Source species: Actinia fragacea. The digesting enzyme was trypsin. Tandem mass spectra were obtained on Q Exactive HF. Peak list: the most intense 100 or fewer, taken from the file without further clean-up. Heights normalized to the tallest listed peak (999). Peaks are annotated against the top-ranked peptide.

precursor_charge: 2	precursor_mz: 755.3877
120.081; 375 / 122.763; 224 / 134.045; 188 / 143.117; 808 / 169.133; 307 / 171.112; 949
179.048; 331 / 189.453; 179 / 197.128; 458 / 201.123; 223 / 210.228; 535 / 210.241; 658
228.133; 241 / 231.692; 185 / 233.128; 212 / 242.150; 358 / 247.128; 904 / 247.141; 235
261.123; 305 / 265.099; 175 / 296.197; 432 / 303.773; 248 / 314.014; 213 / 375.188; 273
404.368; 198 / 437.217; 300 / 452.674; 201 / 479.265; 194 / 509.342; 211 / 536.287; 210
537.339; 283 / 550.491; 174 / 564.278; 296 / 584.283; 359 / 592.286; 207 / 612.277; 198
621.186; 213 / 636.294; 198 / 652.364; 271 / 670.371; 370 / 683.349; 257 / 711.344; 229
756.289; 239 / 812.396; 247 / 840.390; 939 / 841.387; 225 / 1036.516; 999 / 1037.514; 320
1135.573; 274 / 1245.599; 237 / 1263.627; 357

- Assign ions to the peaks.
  {"120.08": "F immonium", "134.05": "y1", "228.13": "internal VAG", "242.15": "internal AGL", "247.13": "y2", "296.20": "internal PVV", "375.19": "y4", "537.34": "internal PVVAGL", "584.28": "a5", "612.28": "b5", "652.36": "y7-H2O", "670.37": "y7", "683.35": "a6", "711.34": "b6", "812.40": "a7", "840.39": "b7", "841.39": "b7 M+1", "1036.52": "b9", "1037.51": "b9 M+1", "1135.57": "b10", "1245.60": "b12-H2O", "1263.63": "b12"}

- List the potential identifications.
  FGPYFVEPVVAGLD
Match confidence: very high
Close rivals: none

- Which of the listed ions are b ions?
  b5, b6, b7, b9, b10 and b12.